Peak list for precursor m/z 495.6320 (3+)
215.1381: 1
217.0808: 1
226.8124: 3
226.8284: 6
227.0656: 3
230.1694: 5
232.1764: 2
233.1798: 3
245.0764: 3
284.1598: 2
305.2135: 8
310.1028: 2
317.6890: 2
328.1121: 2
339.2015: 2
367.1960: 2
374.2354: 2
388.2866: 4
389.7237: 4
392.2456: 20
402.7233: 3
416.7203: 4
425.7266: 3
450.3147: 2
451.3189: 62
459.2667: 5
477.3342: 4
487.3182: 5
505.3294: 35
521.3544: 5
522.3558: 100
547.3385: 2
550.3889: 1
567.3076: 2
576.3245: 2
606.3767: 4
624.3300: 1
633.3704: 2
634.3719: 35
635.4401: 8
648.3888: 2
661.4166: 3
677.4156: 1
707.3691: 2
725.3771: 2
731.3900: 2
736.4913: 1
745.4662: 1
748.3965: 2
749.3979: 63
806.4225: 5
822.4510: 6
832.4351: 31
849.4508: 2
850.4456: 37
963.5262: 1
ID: [TMTpro]-SLEDTLAK[TMTpro] - 0.99
Modifications: a TMTpro tag on the N-terminus and a TMTpro tag on K8
Molecular formula: C53[13C]14H115N11[15N]4O21
Precursor error: -0.1 ppm
Matched intensity: 82%
Backbone bonds with an ion: 7 of 7
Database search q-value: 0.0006
Protein: Hypothetical zinc metalloprotease (Bd3787, Q6MGY2)
Position in protein: 266-273
Organism: Bdellovibrio bacteriovorus
Residues the ladder does not order: none
Peak identities: y1+ (451.3189); y2+ (522.3558); y3+ (635.4401); y4+ (736.4913); b1+ (392.2456); b2+ (505.3294); b3+ (634.3719); b4+ (749.3979); b5+ (850.4456); b6+ (963.5262); b2-H2O+ (487.3182); b4-H2O+ (731.3900); b5-H2O+ (832.4351); a2+ (477.3342); a3+ (606.3767); a5+ (822.4510); int(TL) (215.1381); int(DT) (217.0808); int(ED-H2O) (227.0656); int(ED) (245.0764); intact tag (305.2135)

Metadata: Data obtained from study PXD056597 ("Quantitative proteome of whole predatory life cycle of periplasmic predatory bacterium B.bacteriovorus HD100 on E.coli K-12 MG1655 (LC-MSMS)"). The sample was taken from Bdellovibrio bacteriovorus HD100. The sample was digested using trypsin. Acquisition was done on Orbitrap Fusion Lumos.